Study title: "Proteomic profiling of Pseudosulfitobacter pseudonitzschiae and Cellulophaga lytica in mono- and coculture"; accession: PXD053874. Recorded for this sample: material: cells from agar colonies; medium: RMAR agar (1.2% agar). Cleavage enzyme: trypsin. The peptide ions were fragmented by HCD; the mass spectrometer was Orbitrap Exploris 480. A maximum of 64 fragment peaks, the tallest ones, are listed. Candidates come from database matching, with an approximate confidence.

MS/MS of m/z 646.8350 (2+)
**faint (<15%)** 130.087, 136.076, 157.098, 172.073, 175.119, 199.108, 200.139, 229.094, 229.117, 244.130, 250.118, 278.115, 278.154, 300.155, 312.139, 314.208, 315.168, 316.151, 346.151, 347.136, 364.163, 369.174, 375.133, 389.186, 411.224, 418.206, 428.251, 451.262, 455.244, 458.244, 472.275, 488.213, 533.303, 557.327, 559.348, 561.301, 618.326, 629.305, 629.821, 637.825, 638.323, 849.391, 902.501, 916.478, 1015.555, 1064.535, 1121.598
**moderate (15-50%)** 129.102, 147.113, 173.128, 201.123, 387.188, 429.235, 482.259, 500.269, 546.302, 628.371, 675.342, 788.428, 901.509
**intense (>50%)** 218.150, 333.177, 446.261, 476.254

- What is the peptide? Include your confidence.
  GNGYLLEKGGER
Match confidence: near certain, 99%

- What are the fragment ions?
  imm(Y) (136.076); b2 (172.073); y1 (175.119); b3 (229.094); int EKG (315.168); b4-NH3 (375.133); y4 (418.206); int LEKG (428.251); b8-H2O++ (429.235); y8++ (451.262); b5-NH3 (488.213); y5 (546.302); y10++ (561.301); b6 (618.326); precursor-H2O++ (637.825); precursor-NH3++ (638.323); y6 (675.342); y7 (788.428); y8 (901.509); y10 (1121.598)

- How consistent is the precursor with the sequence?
  Calculated m/z 646.8333 implies an error of +2.6 ppm.